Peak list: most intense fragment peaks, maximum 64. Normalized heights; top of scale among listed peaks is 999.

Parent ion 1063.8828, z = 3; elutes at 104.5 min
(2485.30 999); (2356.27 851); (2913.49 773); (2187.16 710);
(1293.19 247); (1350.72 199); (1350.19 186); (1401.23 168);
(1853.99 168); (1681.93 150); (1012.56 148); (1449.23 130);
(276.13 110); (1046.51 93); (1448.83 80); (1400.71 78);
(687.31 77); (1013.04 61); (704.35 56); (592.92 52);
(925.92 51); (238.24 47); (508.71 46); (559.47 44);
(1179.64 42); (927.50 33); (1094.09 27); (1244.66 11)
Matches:
1. FQNTNVEGIYAVGDNTGAVELTPVAVAAGRR (prob. 90%)
PTMs: none
Elemental formula: C138H221N41O46
Precursor error: +1.6 ppm
Matched intensity: 39%
Bond coverage: 9 of 30
Labelled peaks: 2187.16 y22, 1293.19 y26²⁺, 1350.19 y27²⁺, 1853.99 y19, 1681.93 y17, 1012.56 y21²⁺, 1449.23 y29-NH3²⁺, 276.13 b2, 1448.83 y15-H2O, 1400.71 y28²⁺, 687.31 b6-NH3, 704.35 b6, 927.50 y19²⁺, 1094.09 y22²⁺

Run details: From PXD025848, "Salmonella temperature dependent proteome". Derived from Salmonella enterica subsp. enterica serovar Typhimurium str. 14028S. The study examines how Salmonella Typhimurium adapts its proteome to growth outside the host, combining nutrient-rich (LB) or minimal (PCN) medium with growth temperatures from 8 °C to 37 °C. Whole-cell lysates of wild-type cultures at late-log phase were analysed by label-free quantification, with three biological replicates per condition. Each lower temperature was compared with 37 °C in the same medium. Sample details: strain: 14028s (NCTC 12023); genotype: wild type; material: whole cell lysate; treatment: growth temperature 20 °C; medium: LB medium. The proteins had been digested by trypsin. Recorded on Q Exactive.